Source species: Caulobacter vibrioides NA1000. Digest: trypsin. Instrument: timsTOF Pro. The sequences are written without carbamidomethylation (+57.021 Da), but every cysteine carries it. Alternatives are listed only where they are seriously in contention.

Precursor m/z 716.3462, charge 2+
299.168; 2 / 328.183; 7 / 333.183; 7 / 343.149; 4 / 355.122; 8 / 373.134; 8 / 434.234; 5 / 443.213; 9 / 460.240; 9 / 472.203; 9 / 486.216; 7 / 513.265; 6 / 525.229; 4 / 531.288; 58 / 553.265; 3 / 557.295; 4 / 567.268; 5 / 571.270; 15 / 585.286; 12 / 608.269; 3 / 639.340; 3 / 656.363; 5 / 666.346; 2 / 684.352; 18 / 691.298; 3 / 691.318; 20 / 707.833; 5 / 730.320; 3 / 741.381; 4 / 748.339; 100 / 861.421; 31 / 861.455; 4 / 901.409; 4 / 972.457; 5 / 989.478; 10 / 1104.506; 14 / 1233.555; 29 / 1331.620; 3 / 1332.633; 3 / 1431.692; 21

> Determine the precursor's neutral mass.
Taking the proton mass 1.00728 off the m/z and then multiplying by 2 gives 1430.678 Da.

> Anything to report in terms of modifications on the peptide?
The answer is no.

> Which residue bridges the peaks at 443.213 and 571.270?
The gap equals 128.057 and corresponds to glutamine (Q), which has a residue mass of 128.059.

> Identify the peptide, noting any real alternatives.
1) VVEDQLGCPTSAR, 0.99

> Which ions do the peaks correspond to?
| m/z | ion |
|---|---|
| 299.168 | int(QLG) |
| 328.183 | b3 |
| 333.183 | y3 |
| 355.122 | int(EDQ-H2O) |
| 373.134 | int(EDQ) |
| 434.234 | y4 |
| 443.213 | b4 |
| 472.203 | int(VEDQ) |
| 486.216 | int(EDQL) |
| 531.288 | y5 |
| 553.265 | b5-H2O |
| 571.270 | b5 |
| 608.269 | y11-H2O 2+ |
| 656.363 | a6 |
| 666.346 | b6-H2O |
| 684.352 | b6 |
| 691.318 | y6 |
| 707.833 | parent-NH3 2+ |
| 730.320 | y7-H2O |
| 741.381 | b7 |
| 748.339 | y7 |
| 861.421 | y8 |
| 901.409 | b8 |
| 972.457 | y9-NH3 |
| 989.478 | y9 |
| 1104.506 | y10 |
| 1233.555 | y11 |
| 1332.633 | y12 |
| 1431.692 | parent |

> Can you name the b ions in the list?
b3, b4, b5, b6, b7 and b8.

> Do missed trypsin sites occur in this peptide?
No, none.

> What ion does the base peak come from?
m/z 748.339, ion y7, the last 7 residues (GCPTSAR), charge 1+.

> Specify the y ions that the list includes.
y3, y4, y5, y6, y7, y8, y9, y10, y11 and y12.